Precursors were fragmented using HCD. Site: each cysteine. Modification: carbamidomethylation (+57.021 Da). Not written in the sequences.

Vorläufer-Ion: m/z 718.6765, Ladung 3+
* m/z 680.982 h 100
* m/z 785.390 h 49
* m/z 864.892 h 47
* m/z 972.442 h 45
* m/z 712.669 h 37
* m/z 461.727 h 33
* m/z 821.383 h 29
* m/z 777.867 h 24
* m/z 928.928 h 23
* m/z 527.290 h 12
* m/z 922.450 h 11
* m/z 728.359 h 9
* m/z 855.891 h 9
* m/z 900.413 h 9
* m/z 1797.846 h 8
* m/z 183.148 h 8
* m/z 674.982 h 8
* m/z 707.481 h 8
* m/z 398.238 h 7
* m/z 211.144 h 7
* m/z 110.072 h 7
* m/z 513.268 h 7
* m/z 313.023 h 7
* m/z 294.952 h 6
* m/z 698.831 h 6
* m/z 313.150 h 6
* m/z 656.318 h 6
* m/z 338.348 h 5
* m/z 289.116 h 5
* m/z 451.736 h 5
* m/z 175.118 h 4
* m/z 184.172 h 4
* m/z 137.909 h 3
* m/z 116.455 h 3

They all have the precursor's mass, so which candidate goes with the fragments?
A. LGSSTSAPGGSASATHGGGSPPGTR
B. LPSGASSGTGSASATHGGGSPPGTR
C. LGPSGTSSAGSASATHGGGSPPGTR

Chosen: B (LPSGASSGTGSASATHGGGSPPGTR).

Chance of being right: 0.99
Fragment assignments: 110.072 immonium H | 175.118 y1 | 183.148 a2 | 211.144 b2 | 313.150 int PSGA | 461.727 y10++ | 513.268 b6 | 527.290 y5 | 680.982 y24+++ | 698.831 y16++ | 712.669 precursor-H2O+++ | 728.359 y8 | 777.867 y18++ | 785.390 y9 | 821.383 y19++ | 855.891 y20-H2O++ | 864.892 y20++ | 900.413 y21++ | 922.450 y10 | 928.928 y22++ | 972.442 y23++